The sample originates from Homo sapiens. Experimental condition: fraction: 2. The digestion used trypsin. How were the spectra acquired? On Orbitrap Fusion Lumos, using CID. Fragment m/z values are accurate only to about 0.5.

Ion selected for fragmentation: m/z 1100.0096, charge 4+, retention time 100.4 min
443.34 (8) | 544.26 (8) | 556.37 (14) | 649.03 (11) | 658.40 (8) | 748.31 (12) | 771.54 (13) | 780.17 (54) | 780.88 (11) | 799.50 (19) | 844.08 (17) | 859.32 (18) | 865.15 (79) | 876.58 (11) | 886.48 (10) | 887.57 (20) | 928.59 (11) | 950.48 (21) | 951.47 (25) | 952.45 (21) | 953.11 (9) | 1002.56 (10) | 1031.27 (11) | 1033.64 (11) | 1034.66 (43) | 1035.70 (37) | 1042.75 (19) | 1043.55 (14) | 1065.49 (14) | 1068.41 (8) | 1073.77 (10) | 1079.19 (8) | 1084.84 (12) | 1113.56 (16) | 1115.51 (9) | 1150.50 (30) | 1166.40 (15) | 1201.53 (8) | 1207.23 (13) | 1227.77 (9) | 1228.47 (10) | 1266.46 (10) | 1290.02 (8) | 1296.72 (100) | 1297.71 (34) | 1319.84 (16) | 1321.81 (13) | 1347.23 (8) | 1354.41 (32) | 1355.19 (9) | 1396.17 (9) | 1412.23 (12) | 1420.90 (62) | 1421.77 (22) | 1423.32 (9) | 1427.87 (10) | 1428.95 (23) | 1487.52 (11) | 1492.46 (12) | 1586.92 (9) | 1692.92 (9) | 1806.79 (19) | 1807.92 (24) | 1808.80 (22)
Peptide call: (tmt)-NVLGWQDANSTEFDPTTSHPVVVDMPEHNPGQM(ox)GGTMR
How sure: toss-up, 60%
Lower-ranked matches: (tmt)-NVLGWQDANSTEFDPTTSHPVVVDMPEHNPGQMGGTM(ox)R, long shot, 30%
Positional isomers that this scan does not fully resolve.
Protein's organism: Homo sapiens; Neutral mass: 4396.009 Da
Ion assignments for the leading candidate: y9 950.48 | y11 1201.53 | y14++ 780.17 | y19++ 1034.66 | b2 443.34 | b3 556.37 | b5 799.50 | b7 1042.75 | b8 1113.56 | b9 1227.77 | b14 1806.79 | b14 iso1 1807.92